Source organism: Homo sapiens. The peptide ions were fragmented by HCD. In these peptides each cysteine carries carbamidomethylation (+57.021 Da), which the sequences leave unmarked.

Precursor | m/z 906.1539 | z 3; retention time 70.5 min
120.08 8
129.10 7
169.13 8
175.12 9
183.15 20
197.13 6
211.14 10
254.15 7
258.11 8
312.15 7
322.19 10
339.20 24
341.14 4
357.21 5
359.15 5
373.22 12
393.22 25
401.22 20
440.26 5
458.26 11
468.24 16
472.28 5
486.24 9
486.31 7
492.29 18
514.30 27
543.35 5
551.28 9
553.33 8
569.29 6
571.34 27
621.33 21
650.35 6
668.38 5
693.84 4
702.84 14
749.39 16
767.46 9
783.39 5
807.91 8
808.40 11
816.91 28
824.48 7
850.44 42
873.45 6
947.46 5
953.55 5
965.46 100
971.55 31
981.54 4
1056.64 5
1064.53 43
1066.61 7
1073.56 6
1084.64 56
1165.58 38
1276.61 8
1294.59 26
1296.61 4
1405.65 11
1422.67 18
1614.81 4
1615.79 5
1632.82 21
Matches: {"IKDTLPVGFIPIQETVDTQEVAFR": 0.99}
Elemental formula: C124H198N30O38
Error: -3.1 ppm
Protein match: Multivesicular body subunit 12B (MVB12B, Q9H7P6)
Protein positions: 119-142
Measured neutral mass: 2715.440 Da
Annotated peaks:
m/z 120.08: immonium F
m/z 169.13: internal-PV-CO
m/z 175.12: y1
m/z 183.15: internal-LP-CO
m/z 197.13: internal-PV
m/z 211.14: internal-LP
m/z 254.15: internal-PVG
m/z 258.11: internal-QE
m/z 322.19: y2
m/z 339.20: b3-H2O
m/z 341.14: internal-QET-H2O
m/z 357.21: b3
m/z 359.15: internal-QET
m/z 393.22: y3
m/z 401.22: internal-PVGF
m/z 458.26: b4
m/z 468.24: internal-PIQE
m/z 492.29: y4
m/z 514.30: internal-PVGFI
m/z 543.35: a5
m/z 553.33: b5-H2O
m/z 569.29: internal-PIQET
m/z 571.34: b5
m/z 621.33: y5
m/z 702.84: y12-H2O^2
m/z 749.39: y6
m/z 767.46: b7
m/z 807.91: y14-H2O^2
m/z 808.40: y14-NH3^2
m/z 816.91: y14^2
m/z 824.48: b8
m/z 850.44: y7
m/z 873.45: y15^2
m/z 947.46: y8-H2O
m/z 953.55: b9-H2O
m/z 965.46: y8
m/z 971.55: b9
m/z 1056.64: a10
m/z 1064.53: y9
m/z 1073.56: y19^2
m/z 1084.64: b10
m/z 1165.58: y10
m/z 1276.61: y11-H2O
m/z 1405.65: y12-NH3
m/z 1422.67: y12
m/z 1614.81: y14-H2O
m/z 1615.79: y14-NH3
m/z 1632.82: y14